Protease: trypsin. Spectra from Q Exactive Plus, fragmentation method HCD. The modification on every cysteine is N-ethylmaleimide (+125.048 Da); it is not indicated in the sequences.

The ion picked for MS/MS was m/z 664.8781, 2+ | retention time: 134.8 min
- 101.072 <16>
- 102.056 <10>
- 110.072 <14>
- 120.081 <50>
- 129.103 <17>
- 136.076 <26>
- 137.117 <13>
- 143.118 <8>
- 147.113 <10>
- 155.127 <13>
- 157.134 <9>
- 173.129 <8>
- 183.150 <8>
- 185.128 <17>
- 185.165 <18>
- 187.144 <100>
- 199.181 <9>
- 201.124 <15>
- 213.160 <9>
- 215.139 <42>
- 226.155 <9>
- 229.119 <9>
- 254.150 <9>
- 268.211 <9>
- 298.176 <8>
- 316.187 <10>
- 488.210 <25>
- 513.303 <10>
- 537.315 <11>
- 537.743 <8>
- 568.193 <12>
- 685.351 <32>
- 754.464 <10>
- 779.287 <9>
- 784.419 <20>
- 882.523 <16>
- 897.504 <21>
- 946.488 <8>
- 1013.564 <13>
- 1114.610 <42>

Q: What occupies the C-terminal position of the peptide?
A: K (lysine).

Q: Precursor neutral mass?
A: In daltons, 1327.742, from (m/z − 1.00728) × 2.

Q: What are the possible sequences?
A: TITMQMELLLK(+8) 99%

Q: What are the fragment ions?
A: {"imm. Q": 101.072, "imm. E": 102.056, "y1-18": 137.117, "y1": 155.127, "a2": 187.144, "b2": 215.139, "y2": 268.211, "b3-18": 298.176, "b3": 316.187, "y6": 754.464, "y7": 882.523, "y8": 1013.564, "y9": 1114.610}

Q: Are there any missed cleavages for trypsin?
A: It has none.